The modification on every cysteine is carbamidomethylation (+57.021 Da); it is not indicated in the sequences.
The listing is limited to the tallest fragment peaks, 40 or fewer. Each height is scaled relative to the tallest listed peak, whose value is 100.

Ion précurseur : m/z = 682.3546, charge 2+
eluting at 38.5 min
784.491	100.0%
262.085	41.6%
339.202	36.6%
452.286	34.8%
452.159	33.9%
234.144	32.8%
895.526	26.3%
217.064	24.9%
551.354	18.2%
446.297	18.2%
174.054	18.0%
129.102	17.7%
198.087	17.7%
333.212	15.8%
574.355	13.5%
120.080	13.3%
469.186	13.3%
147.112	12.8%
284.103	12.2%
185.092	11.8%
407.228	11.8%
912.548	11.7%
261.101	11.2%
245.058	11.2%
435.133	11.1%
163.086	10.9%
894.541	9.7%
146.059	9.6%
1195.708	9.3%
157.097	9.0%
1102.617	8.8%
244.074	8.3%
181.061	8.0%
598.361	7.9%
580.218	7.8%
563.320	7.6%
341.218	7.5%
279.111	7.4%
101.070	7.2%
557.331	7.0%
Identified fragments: 147.112: y1, 234.144: y2, 333.212: y3, 446.297: y4, 574.355: y5, 784.491: y7, 912.548: y8, 1102.617: y9, 262.085: b2, 452.159: b3, 580.218: b4, 129.102: y1-18, 557.331: y5-17, 894.541: y8-18, 895.526: y8-17, 198.087: b2-64, 244.074: b2-18, 245.058: b2-17, 435.133: b3-17, 339.202: int. QPI, 341.218: int. QLV, 452.286: int. PIQL, 551.354: int. PIQLV, 101.070: immonium Q
Top candidate: M(+15.99)NW(+3.99)QPIQLVSK (0.90)
Modified residues: oxidation on M1 and oxidation to kynurenine on W3
Formula: C60H98N16O18S
Calculated mass: 1362.6966 Da
Explained intensity: 73%
Backbone bonds with an ion: 8 of 10
Neutral mass: 1362.695 Da

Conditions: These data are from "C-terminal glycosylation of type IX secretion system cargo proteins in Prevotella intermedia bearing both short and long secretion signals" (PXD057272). The sample originates from Prevotella intermedia ATCC 25611 = DSM 20706. Anaerobic culture 24 h; membrane, vesicle and culture fluid fractions; partial TFMS deglycosylation; SDS-PAGE into 12 gel segments, in-gel trypsin digestion; nanoLC-MS/MS on Orbitrap Fusion Lumos with FAIMS (-25/-45 V), HCD and targeted CID. Sample details: strain: ATCC 25611; medium: brain-heart infusion and tryptic soy broth with hemin, vitamin K and cysteine; time: 24 h growth. Protease: trypsin. Which instrument? Orbitrap Fusion Lumos.